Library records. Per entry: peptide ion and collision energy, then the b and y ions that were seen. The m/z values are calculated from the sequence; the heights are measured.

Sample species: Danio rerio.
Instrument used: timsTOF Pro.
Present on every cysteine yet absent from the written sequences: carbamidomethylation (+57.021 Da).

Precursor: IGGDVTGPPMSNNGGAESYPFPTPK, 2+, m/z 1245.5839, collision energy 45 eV
244.166 45 y2
343.161 45 b4
442.230 34 b5
442.266 37 y4
543.277 75 b6
589.334 52 y5
600.299 100 b7
686.387 93 y6
697.352 71 b8
849.451 15 y7
925.445 16 b10
936.483 15 y8
1065.525 27 y9
1126.520 44 b12
1250.605 25 y12

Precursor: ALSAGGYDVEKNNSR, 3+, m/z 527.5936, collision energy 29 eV
262.151 9 y2
272.160 10 b3
309.670 10 y5^2+
374.191 15 y6^2+
376.194 18 y3
400.219 5 b5
423.725 24 y7^2+
481.239 14 y8^2+
490.237 50 y4
562.770 18 y9^2+
591.281 25 y10^2+
603.293 12 b12^2+
618.332 25 y5
619.792 100 y11^2+
620.304 57 b7
655.310 32 y12^2+
660.315 11 b13^2+
698.826 48 y13^2+
703.831 11 b14^2+
735.331 6 b8
747.374 40 y6
755.368 5 y14^2+
846.443 35 y7
961.470 17 y8
1124.533 3 y9
1181.555 10 y10
1238.576 5 y11

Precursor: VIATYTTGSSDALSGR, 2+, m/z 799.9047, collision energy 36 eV
213.160 55 b2
232.140 56 y2
284.197 52 b3
319.172 69 y3
385.245 100 b4
432.257 12 y4
503.294 62 y5
548.308 55 b5
618.321 47 y6
649.356 23 b6
705.353 59 y7
750.403 24 b7
792.385 35 y8
807.425 27 b8
849.406 80 y9
950.454 24 y10
1051.501 34 y11
1096.516 10 b11
1214.565 41 y12
1315.612 35 y13

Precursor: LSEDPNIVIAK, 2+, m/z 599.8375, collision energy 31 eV
201.123 13 b2
218.150 2 y2
330.166 5 b3
331.234 17 y3
430.302 25 y4
445.193 30 b4
542.246 11 b5
543.386 18 y5
656.289 22 b6
657.429 12 y6
754.482 100 y7
769.373 9 b7
868.441 21 b8
869.509 23 y8
981.525 3 b9
998.552 30 y9
1052.562 2 b10
1085.584 25 y10

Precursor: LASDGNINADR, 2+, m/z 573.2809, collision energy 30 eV
272.160 18 b3
290.146 74 y2
361.183 35 y3
475.226 100 y4
558.252 17 b6
588.310 52 y5
671.336 18 b7
702.353 15 y6
759.374 60 y7
874.401 62 y8
961.433 71 y9
1032.470 72 y10

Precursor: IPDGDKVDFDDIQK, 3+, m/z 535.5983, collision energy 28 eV
211.144 45 b2
275.171 9 y2
326.171 50 b3
388.255 39 y3
420.709 54 b8^2+
498.219 57 b5
503.282 28 y4
554.288 39 y9^2+
609.270 29 b11^2+
611.801 45 y10^2+
618.309 79 y5
626.314 9 b6
640.312 48 y11^2+
665.812 29 b12^2+
697.825 100 y12^2+
725.383 23 b7
746.352 74 y13^2+
765.378 55 y6
880.405 26 y7
979.473 25 y8
1217.532 40 b11
1279.616 28 y11

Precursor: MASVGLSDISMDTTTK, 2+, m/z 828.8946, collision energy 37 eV
290.117 17 b3
349.208 100 y3
389.185 48 b4
446.207 50 b5
450.256 69 y4
559.291 77 b6
565.283 65 y5
646.323 40 b7
696.323 90 y6
761.350 58 b8
783.355 19 y7
874.434 42 b9
896.439 37 y8
1011.466 17 y9
1098.498 21 y10

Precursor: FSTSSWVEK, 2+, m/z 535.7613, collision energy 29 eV
235.108 9 b2
276.155 43 y2
336.155 28 b3
375.224 65 y3
423.187 33 b4
561.303 28 y4
648.335 76 y5
735.367 100 y6
795.367 7 b7
836.415 48 y7
923.447 29 y8

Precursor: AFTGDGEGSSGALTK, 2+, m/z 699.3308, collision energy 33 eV
219.113 16 b2
248.160 60 y2
320.160 49 b3
361.245 49 y3
377.182 32 b4
432.282 14 y4
489.303 79 y5
492.209 37 b5
549.230 57 b6
576.335 96 y6
663.367 100 y7
678.273 46 b7
720.389 90 y8
822.326 12 b9
849.431 54 y9
906.453 93 y10
909.358 14 b10
1021.480 70 y11
1037.417 11 b12
1078.501 65 y12
1150.501 40 b13
1179.549 67 y13